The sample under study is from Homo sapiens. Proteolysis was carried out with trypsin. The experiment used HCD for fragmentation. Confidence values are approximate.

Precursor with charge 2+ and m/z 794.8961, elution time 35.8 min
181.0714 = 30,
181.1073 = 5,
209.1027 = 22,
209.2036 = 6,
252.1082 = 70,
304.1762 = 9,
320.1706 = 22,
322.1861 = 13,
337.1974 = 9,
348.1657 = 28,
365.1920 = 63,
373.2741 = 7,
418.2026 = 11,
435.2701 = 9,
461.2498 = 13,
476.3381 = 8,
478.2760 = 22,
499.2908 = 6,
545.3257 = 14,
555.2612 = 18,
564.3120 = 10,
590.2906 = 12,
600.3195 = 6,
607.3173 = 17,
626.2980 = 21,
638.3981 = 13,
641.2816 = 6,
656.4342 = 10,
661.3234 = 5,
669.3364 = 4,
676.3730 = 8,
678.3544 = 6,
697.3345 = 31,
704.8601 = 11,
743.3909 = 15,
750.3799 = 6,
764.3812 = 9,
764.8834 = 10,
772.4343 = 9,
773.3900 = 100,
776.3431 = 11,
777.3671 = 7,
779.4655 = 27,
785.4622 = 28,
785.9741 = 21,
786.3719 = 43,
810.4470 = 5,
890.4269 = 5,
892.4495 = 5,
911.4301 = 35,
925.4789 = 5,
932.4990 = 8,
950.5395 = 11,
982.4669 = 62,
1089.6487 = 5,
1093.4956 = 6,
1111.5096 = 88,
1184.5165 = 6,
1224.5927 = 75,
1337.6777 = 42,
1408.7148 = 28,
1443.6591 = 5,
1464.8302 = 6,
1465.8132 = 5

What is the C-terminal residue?
Arginine, symbol R.

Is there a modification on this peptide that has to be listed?
Yes. What should be reported: carbamylation on the N-terminus.

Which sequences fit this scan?
[+43.0058]-HALLEADVAAHQDR - 0.99

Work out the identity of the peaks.
1111.51,y10
1224.59,y11
252.11,b2
365.19,b3
982.47,y9
786.37,precursor-NH3 2+
1337.68,y12
911.43,y8
697.33,y6
181.07,b1
1408.71,y13
209.10,int AH
478.28,b4
626.30,y5
555.26,y4
607.32,b5
704.86,y13 2+
418.20,y3
337.20,a3
678.35,b6
1093.50,y10-H2O
892.45,b8
181.11,int AH-CO
669.34,y12 2+